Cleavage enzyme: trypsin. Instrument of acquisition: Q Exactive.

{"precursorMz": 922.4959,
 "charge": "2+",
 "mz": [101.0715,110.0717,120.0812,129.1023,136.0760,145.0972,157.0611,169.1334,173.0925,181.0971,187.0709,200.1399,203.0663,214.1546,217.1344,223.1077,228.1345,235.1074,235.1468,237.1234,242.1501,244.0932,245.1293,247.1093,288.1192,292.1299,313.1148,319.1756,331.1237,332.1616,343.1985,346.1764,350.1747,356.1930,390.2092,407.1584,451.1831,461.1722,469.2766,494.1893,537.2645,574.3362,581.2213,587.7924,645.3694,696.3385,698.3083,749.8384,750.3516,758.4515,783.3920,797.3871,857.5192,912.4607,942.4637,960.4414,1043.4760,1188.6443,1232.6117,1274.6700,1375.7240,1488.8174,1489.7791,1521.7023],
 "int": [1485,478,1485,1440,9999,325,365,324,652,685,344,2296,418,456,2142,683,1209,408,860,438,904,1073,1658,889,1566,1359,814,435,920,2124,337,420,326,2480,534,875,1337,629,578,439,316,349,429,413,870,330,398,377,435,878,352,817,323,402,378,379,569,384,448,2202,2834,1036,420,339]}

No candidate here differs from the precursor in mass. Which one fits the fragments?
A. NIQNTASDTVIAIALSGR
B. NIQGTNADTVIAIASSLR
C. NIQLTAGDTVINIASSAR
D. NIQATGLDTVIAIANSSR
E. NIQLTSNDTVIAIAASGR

E, i.e. NIQLTSNDTVIAIAASGR. Ion matches (b and y): 4 for A, 3 for B, 6 for C, 3 for D and 12 for E.

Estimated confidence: 0.99
Annotated peaks: {"101.0715": "Q immonium", "200.1399": "a2+", "228.1345": "b2+", "313.1148": "int NDT-H2O", "319.1756": "y3+", "331.1237": "int NDT", "343.1985": "int QLT", "356.1930": "b3+", "390.2092": "y4+", "469.2766": "b4+", "574.3362": "y6+", "645.3694": "y7+", "758.4515": "y8+", "857.5192": "y9+", "1274.6700": "y13+", "1375.7240": "y14+", "1488.8174": "y15+"}